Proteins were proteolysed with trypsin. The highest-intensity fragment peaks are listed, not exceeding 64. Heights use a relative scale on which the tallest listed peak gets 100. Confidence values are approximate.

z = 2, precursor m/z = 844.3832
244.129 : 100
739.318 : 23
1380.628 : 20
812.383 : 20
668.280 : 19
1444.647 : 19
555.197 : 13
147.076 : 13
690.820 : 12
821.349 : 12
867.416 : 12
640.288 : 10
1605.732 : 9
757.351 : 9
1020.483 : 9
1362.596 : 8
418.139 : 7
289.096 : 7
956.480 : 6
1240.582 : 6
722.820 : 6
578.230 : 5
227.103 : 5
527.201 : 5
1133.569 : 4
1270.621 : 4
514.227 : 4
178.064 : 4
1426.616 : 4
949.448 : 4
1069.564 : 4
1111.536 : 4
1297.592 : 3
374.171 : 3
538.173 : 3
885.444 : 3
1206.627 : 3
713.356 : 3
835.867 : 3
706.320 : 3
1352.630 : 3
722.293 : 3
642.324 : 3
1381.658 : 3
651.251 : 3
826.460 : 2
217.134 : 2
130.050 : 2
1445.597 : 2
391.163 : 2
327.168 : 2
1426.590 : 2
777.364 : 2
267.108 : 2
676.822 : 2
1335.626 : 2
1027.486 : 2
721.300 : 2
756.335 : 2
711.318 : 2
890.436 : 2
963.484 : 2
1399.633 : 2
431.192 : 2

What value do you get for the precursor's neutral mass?
A neutral mass of 1686.752 Da follows from (m/z − 1.00728) × 2.

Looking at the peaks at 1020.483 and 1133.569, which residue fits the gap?
Gap: 113.086 | Match: leucine or isoleucine (L/I) | Residue mass: 113.084

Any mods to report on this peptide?
Yes, the following: carbamidomethylation on C1 and oxidation on M12.

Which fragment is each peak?
130.050 y1-NH3+, 147.076 y1+, 227.103 y2-NH3+, 244.129 y2+, 267.108 internal-EH, 289.096 b2+, 327.168 y3-CH4SO+, 374.171 internal-PFE, 391.163 y3+, 418.139 b3+, 431.192 internal-PFEG, 527.201 a4+, 538.173 b4-NH3+, 555.197 b4+, 578.230 internal-PFEGM[Oxidation], 640.288 b11-H2O++, 651.251 b5-NH3+, 668.280 b5+, 721.300 b6-H2O+, 722.293 b6-NH3+, 722.820 b12++, 739.318 b6+, 757.351 y7-CH4SO+, 812.383 parent-CH4SO++, 821.349 y7+, 835.867 parent-NH3++, 867.416 b7+, 885.444 y8-CH4SO+, 949.448 y8+, 956.480 y9-CH4SO+, 1020.483 y9+, 1069.564 y10-CH4SO+, 1111.536 b9+, 1133.569 y10+, 1206.627 y11-CH4SO+, 1240.582 b10+, 1270.621 y11+, 1297.592 b11+, 1380.628 b12-CH4SO+, 1381.658 y12-H2O+, 1426.616 b12-H2O+, 1444.647 b12+

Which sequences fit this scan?
C[Carbamidomethyl]QEHLAKPFEGM[Oxidation]PQ
Match probability: 99%

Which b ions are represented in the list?
b2, b3, b4, b5, b6, b7, b9, b10, b11 and b12.

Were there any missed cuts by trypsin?
No missed sites.

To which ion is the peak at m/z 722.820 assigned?
What appears at m/z 722.820 is b12++, namely the first 12 residues (CQEHLAKPFEGM), charge 2+.